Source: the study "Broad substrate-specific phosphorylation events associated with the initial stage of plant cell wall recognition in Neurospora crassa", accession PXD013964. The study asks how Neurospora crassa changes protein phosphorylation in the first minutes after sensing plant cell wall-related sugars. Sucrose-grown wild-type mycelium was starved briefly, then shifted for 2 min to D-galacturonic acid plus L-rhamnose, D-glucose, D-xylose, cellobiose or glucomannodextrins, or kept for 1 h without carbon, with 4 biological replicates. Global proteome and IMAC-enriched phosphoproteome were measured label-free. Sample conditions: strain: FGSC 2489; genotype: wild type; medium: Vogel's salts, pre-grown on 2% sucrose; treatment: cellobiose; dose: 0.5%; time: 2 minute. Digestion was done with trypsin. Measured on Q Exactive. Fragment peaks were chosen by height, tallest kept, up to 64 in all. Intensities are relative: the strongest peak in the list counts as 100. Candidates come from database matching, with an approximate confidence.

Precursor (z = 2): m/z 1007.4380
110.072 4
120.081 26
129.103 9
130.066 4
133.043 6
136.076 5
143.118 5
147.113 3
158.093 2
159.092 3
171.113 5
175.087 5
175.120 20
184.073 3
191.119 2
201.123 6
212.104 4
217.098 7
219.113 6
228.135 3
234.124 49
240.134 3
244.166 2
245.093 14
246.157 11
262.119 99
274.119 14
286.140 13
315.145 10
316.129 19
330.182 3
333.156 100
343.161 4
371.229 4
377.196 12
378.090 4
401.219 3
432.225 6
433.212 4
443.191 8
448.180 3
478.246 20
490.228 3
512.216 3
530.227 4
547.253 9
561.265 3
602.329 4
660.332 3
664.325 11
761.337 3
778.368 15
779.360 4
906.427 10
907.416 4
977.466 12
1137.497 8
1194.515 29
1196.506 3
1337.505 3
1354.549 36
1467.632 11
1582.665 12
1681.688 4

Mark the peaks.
[(175.12, "y1"), (246.16, "y2"), (377.20, "y3"), (478.25, "y4"), (664.33, "y5"), (778.37, "y6"), (906.43, "y7"), (977.47, "y8"), (1137.50, "y9"), (1194.52, "y10"), (1354.55, "y11"), (1467.63, "y12"), (1582.67, "y13"), (262.12, "b2"), (333.16, "b3"), (432.23, "b4"), (547.25, "b5"), (660.33, "b6"), (158.09, "y1-NH3"), (761.34, "y6-NH3"), (245.09, "b2-NH3"), (315.15, "b3-H2O"), (316.13, "b3-NH3"), (530.23, "b5-NH3"), (234.12, "a2"), (143.12, "int(AV-CO)"), (171.11, "int(AV)"), (191.12, "int(FA-CO)"), (219.11, "int(FA)"), (286.14, "int(AVD)"), (378.09, "int(C(cam)GC(cam))"), (433.21, "int(FAVD)"), (120.08, "imm(F)"), (133.04, "imm(C(cam))"), (159.09, "imm(W)")]

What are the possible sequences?
1. NFAVDIC(cam)GC(cam)AQNWTMAR [almost certain]

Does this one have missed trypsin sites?
There are none.

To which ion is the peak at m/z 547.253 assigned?
Identity of m/z 547.253: b5 - the first 5 residues (NFAVD), charge 1+.

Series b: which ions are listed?
b2, b3, b4, b5 and b6.

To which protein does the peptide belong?
GMP synthase [glutamine-hydrolyzing] (gua-3, Q7S4T9), residues 200 to 216.